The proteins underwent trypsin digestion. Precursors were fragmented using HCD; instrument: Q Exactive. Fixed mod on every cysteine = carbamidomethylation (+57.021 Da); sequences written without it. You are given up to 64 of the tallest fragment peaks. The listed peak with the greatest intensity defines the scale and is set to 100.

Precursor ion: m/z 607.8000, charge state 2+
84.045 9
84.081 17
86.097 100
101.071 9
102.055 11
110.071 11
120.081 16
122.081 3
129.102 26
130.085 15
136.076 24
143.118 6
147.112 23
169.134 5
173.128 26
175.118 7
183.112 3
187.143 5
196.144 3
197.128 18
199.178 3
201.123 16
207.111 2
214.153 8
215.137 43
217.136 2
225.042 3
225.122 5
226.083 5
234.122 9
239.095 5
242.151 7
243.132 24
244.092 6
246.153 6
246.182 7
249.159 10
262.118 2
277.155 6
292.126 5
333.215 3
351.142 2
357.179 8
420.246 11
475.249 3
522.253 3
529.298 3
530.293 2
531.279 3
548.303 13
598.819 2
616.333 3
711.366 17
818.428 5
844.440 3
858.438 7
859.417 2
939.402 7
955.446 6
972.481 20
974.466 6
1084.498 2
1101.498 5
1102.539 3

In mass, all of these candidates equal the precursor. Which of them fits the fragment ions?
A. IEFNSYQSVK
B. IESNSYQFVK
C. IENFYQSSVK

Answer: C

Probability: 0.90
Explained peaks: {"y1": 147.112, "y2": 246.182, "y3": 333.215, "y4": 420.246, "y5": 548.303, "y6": 711.366, "y7": 858.438, "y8": 972.481, "b2": 243.132, "b3": 357.179, "y1-18": 129.102, "y1-17": 130.085, "y5-18": 530.293, "y5-17": 531.279, "y8-17": 955.446, "y9-17": 1084.498, "b2-18": 225.122, "a2": 215.137, "internal-EN-18": 226.083, "internal-NF-28": 234.122, "internal-EN": 244.092, "internal-NF": 262.118, "immonium E-18": 84.045, "immonium K-17": 84.081, "immonium L/I": 86.097, "immonium Q": 101.071, "immonium E": 102.055, "immonium F": 120.081, "immonium Y": 136.076}